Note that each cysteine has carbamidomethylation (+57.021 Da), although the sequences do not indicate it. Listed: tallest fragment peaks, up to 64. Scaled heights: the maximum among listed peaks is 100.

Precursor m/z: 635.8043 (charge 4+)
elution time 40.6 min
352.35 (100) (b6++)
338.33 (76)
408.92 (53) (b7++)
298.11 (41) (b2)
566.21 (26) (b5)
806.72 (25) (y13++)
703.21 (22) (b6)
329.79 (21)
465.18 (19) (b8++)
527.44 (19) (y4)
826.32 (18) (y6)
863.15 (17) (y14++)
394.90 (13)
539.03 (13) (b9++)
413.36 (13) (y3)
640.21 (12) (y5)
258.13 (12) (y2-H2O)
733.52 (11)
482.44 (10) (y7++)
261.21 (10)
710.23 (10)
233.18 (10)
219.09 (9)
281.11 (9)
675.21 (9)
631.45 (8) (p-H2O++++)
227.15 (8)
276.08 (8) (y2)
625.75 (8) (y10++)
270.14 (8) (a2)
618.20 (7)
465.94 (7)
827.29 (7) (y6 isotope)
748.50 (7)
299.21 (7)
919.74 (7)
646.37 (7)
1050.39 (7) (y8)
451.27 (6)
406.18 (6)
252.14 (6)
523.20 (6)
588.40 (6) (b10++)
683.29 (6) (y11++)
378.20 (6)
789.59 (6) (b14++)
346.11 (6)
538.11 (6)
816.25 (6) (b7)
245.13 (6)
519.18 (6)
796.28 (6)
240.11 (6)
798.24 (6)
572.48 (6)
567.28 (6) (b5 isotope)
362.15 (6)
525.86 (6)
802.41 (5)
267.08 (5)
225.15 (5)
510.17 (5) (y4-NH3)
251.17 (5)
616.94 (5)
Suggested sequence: HCPNGHLIFVDEASHWINHEK, probability 0.99
Modified residues: only the fixed ones; Molecular formula: C113H162N34O32S; Theoretical neutral mass: 2539.1815 Da; Precursor mass error: +2.6 ppm; Bonds covered: 15 of 20; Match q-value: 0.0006; Protein: AB hydrolase superfamily protein YfhM (yfhM, O31581); Protein positions: 251-271; Protein's organism: Bacillus subtilis; Order not fixed by the main ion series: H1-C2, P3-G5, E12-A13, E20-K21

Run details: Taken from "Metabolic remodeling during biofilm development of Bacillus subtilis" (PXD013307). The sample was prepared from Bacillus subtilis subsp. subtilis NCIB 3610 = ATCC 6051 = DSM 10. The sample: strain: NCIB 3610; material: pellicle biofilm cells; time: 28 h. Digestion was done with trypsin. Ions fragmented via HCD. Low-resolution MS/MS; allow 0.5 m/z on fragment masses.